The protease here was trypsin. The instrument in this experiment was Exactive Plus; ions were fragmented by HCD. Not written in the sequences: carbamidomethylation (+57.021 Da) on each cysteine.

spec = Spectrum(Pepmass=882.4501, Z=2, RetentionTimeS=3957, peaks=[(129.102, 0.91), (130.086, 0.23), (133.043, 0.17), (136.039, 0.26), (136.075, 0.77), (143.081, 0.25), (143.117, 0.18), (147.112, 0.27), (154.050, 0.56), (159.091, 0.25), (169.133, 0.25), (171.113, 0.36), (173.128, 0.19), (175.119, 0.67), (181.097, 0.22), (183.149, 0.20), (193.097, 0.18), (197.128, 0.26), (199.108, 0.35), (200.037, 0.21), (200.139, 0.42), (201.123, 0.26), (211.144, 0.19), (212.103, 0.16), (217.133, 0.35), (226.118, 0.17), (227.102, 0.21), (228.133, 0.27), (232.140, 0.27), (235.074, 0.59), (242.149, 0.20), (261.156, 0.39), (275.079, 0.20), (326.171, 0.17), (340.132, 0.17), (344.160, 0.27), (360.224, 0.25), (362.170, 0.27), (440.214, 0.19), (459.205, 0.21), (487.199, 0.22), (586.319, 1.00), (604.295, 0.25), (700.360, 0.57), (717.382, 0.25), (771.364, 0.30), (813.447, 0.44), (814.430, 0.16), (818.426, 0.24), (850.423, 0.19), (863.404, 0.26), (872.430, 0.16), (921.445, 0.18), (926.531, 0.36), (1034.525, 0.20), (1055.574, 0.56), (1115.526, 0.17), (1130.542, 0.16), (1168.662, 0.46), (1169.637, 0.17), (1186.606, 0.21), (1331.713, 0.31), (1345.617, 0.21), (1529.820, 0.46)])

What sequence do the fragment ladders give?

Taking the precursor at m/z 882.4501 with its charge of 2+, we get a neutral mass of 1762.886 Da.

y ladder, starting at 19.018 for water plus a proton, read from the C-terminus:
y1 147.112: +128.094 = K
y2 261.156: +114.044 = N
y3 360.224: +99.068 = V
y5 586.319: +226.095 = a gap, perhaps E + P
y6 700.360: +114.041 = N
y7 813.447: +113.087 = L/I
y8 926.531: +113.084 = L/I
y9 1055.574: +129.043 = E
y10 1168.662: +113.088 = L/I
y11 1331.713: +163.051 = Y
y13 1529.820: +198.107 = a gap, perhaps P + T
Remaining mass between the last y ion and MH+: 234.07 = a gap, perhaps M(+15.99) + S

What the steps support is (234.07 Da)(198.107 Da)YLELLN(226.095 Da)VNK; they leave the rest open. Each L may be isoleucine.

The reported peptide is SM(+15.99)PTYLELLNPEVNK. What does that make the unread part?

234.07 Da is SM(+15.99), whose residues add up to 234.067.
198.107 Da is PT, whose residues add up to 198.100.
226.095 Da is PE, whose residues add up to 226.095.
Peptide mass: 1762.881 Da (calculated).

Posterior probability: 99%
Annotated peaks: 129.102 is y1-H2O; 130.086 is y1-NH3; 136.075 is immonium Y; 147.112 is y1; 235.074 is b2; 261.156 is y2; 326.171 is int PEV; 344.160 is int PTY-H2O; 360.224 is y3; 362.170 is int PTY; 440.214 is int NPEV; 586.319 is y5; 604.295 is int PTYLE; 700.360 is y6; 717.382 is int PTYLEL; 813.447 is y7; 926.531 is y8; 1055.574 is y9; 1168.662 is y10; 1331.713 is y11; 1529.820 is y13